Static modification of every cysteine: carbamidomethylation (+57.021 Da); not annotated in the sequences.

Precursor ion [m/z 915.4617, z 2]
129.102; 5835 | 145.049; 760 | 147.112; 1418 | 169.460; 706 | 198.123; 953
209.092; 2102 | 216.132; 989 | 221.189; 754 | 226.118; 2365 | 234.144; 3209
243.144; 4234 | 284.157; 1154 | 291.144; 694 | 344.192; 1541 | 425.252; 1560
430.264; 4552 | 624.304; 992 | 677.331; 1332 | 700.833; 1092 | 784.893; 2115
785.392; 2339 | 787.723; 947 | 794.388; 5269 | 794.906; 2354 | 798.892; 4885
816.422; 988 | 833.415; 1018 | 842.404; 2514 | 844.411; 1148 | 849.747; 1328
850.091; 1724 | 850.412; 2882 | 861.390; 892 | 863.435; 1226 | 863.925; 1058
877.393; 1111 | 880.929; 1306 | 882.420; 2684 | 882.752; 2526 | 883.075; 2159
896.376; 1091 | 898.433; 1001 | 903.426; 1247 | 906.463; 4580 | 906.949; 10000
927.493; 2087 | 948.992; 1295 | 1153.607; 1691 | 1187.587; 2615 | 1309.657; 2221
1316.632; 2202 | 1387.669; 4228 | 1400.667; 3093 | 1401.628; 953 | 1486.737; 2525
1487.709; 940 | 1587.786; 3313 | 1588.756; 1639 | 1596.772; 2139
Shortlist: {"NKTVAEQRPESCPVSK": 0.99}
Monoisotopic mass: 1828.9101 Da
Precursor error: -0.7 ppm
Species: Mus musculus
Observed mass: 1828.909 Da
Ions assigned: y1-H2O at 129.102; y1 at 147.112; y2-H2O at 216.132; b2-NH3 at 226.118; y2 at 234.144; b2 at 243.144; internal-PVS at 284.157; b3 at 344.192; b4-H2O at 425.252; y4 at 430.264; y6 at 677.331; b12^2+ at 700.833; y14-H2O^2+ at 785.392; y14^2+ at 794.388; b14^2+ at 798.892; b15-H2O^2+ at 833.415; b15^2+ at 842.404; y8 at 903.426; precursor-H2O^2+ at 906.463; precursor-NH3^2+ at 906.949; b8 at 927.493; b10 at 1153.607; y10 at 1187.587; y11 at 1316.632; y12 at 1387.669; b12 at 1400.667; y13 at 1486.737; y14 at 1587.786; b14 at 1596.772

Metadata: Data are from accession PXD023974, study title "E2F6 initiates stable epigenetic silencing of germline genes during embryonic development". Source organism: Mus musculus. The sample: strain: E14TG2a embryonic stem cells; material: nuclear extract; genotype: 3xHA-E2F6 expressing; treatment: anti-HA immunoprecipitation. Spectra from Q Exactive Plus.